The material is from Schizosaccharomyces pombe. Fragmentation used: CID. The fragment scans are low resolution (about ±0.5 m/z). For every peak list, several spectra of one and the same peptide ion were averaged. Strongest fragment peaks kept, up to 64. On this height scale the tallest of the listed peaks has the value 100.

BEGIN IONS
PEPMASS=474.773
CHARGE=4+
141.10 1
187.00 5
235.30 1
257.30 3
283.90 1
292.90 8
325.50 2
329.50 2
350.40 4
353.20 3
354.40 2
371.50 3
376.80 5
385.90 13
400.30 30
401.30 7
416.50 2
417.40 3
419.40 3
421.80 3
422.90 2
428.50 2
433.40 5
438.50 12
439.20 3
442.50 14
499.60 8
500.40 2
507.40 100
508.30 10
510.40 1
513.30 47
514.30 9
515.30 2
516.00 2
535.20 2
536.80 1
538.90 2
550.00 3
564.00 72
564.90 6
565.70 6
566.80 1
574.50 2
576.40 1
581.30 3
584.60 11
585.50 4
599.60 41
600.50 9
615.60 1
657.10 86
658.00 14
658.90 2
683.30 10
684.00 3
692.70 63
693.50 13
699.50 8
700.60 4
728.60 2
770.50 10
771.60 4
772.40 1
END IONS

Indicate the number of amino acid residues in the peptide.
Residue count: 18.

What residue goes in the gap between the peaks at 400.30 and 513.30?
The observed gap, 113.00, agrees with the residue mass of leucine or isoleucine (L/I), 113.08.

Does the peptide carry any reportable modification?
No modifications to list.

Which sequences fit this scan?
RATAIADALGLDFALIHK, probability 99%

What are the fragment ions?
- 581.30: y5
- 507.40: y9^2
- 564.00: y10^2
- 599.60: y11^2
- 657.10: y12^2
- 438.50: y12^3
- 692.70: y13^2
- 400.30: b4
- 513.30: b5
- 292.90: b6^2
- 699.50: b7
- 770.50: b8
- 385.90: b8^2
- 442.50: b9^2
- 584.60: b6 or b12^2
- 401.30: b4 M+1
- 514.30: b5 M+1
- 700.60: b7 M+1
- 771.60: b8 M+1

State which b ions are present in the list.
b4, b5, b6, b7, b8 and b9.

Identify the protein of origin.
Ribose-phosphate pyrophosphokinase 5 (SPBC3D6.06c, P87171), residues 201 to 218.

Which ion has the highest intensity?
At m/z 507.40 the ion is y9^2, which denotes the last 9 residues (GLDFALIHK), charge 2+.

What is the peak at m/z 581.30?
mz=581.30; ion=y5; description=the last 5 residues (ALIHK), charge 1+